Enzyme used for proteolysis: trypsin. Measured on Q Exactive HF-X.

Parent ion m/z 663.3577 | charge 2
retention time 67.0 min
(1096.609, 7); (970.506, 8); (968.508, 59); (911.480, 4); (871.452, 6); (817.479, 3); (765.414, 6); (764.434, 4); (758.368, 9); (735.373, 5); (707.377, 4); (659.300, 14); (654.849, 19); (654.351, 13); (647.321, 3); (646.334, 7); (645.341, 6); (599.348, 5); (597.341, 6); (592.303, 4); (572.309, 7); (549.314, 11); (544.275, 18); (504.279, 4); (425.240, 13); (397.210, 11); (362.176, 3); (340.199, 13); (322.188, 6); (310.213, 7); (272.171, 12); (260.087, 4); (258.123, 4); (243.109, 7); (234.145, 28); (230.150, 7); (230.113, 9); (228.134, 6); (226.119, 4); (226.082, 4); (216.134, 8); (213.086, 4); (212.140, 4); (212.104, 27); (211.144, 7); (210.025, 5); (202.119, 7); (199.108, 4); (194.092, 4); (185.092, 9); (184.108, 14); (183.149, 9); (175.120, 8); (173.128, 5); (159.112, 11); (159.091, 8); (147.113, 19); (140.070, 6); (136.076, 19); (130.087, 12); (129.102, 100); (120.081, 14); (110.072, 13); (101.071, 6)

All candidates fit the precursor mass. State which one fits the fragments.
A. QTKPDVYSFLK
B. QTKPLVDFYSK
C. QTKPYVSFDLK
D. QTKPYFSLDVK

QTKPLVDFYSK, listed as B.

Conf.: almost certain
Annotated peaks: 101.071 = a1+; 120.081 = imm F; 129.102 = y1-H2O+; 130.087 = y1-NH3+; 136.076 = imm Y; 147.113 = y1+; 183.149 = int. PL-CO; 202.119 = a2+; 211.144 = int. PL; 212.104 = b2-H2O+; 212.140 = int. TK-H2O; 213.086 = b2-NH3+; 216.134 = y2-H2O+; 230.113 = b2+; 230.150 = int. TK; 234.145 = y2+; 310.213 = int. PLV; 340.199 = b3-H2O+; 397.210 = y3+; 425.240 = int. PLVD; 544.275 = y4+; 572.309 = int. PLVDF; 654.351 = prec-H2O++; 654.849 = prec-NH3++; 659.300 = y5+; 735.373 = int. PLVDFY; 758.368 = y6+; 764.434 = b7-H2O+; 765.414 = b7-NH3+; 871.452 = y7+; 968.508 = y8+; 1096.609 = y9+